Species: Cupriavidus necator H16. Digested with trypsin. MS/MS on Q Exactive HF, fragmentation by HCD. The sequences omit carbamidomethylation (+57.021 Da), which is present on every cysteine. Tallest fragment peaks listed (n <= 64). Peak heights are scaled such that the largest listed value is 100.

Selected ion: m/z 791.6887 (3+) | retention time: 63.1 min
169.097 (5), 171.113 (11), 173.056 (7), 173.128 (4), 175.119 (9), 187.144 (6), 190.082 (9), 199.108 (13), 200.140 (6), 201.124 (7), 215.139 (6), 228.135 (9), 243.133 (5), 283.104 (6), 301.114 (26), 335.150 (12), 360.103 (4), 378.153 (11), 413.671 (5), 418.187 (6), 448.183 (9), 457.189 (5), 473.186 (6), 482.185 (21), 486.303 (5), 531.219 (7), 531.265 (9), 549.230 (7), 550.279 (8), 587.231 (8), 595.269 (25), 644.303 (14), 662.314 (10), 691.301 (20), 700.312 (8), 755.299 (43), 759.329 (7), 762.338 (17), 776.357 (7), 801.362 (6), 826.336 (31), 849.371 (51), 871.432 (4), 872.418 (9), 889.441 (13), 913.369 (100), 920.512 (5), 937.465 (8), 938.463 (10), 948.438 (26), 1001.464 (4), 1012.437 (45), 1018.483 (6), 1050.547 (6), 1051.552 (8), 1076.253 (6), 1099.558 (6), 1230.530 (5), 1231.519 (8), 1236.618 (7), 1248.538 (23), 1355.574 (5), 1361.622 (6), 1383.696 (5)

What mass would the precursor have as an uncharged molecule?
M = (m/z − 1.00728) × 3 = 2372.044 Da.

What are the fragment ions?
{"173.056": "b2", "175.119": "y1", "187.144": "int TL-CO", "200.140": "int LN-CO", "215.139": "int TL", "228.135": "int LN", "243.133": "int LE", "283.104": "b3-H2O", "301.114": "b3", "335.150": "y2", "360.103": "int EDD", "378.153": "y5²⁺", "413.671": "y6²⁺", "418.187": "y3-CH4SO", "448.183": "b4", "457.189": "y7²⁺", "473.186": "int LEDD", "482.185": "y3", "531.219": "b5-H2O", "549.230": "b5", "595.269": "y4", "644.303": "b6-H2O", "662.314": "b6", "691.301": "y5-CH4SO", "755.299": "y5", "759.329": "b7-NH3", "762.338": "y6-CH4SO", "776.357": "b7", "826.336": "y6", "849.371": "y7-CH4SO", "871.432": "b8-H2O", "872.418": "b8-NH3", "889.441": "b8", "913.369": "y7", "948.438": "y8-CH4SO", "1001.464": "b9-NH3", "1012.437": "y8", "1018.483": "b9", "1230.530": "b11-H2O", "1231.519": "b11-NH3", "1248.538": "b11", "1355.574": "y11", "1361.622": "b12"}

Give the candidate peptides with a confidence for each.
DGQFTLNLEDDIVSACLM[Oxidation]CR
Match confidence: 0.99
Next best: -

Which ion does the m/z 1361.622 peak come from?
The peak at m/z 1361.622 is b12: the first 12 residues (DGQFTLNLEDDI), charge 1+.